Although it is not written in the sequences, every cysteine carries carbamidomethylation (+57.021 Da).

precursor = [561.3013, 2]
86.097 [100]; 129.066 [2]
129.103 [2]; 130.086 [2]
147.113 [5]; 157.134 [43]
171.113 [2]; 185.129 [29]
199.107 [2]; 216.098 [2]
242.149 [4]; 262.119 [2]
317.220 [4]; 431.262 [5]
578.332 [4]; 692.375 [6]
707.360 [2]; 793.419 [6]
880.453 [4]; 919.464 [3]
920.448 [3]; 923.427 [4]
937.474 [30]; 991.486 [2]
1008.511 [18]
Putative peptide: IAGSTNFNGIK
Assignment confidence: 99%
Modifications: none
Theoretical neutral mass: 1120.5877 Da
Error: +0.3 ppm
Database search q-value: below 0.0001
Annotated peaks: 147.113 = y1 +K; 317.220 = y3 +GI; 431.262 = y4 +N; 578.332 = y5 +F; 692.375 = y6 +N; 793.419 = y7 +T; 880.453 = y8 +S; 937.474 = y9 +G; 1008.511 = y10 +A; 185.129 = b2 +IA; 242.149 = b3 +G; 129.103 = y1-18; 130.086 = y1-17; 919.464 = y9-18; 920.448 = y9-17; 991.486 = y10-17; 157.134 = a2; 129.066 = AG internal; 171.113 = GI internal; 216.098 = TN internal; 262.119 = NF internal; 86.097 = imm(L/I)

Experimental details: This sample is of Microbacterium sp. origin. Experimental condition: strain: HG3. The sample was digested using trypsin. Instrument for these spectra: Q Exactive HF.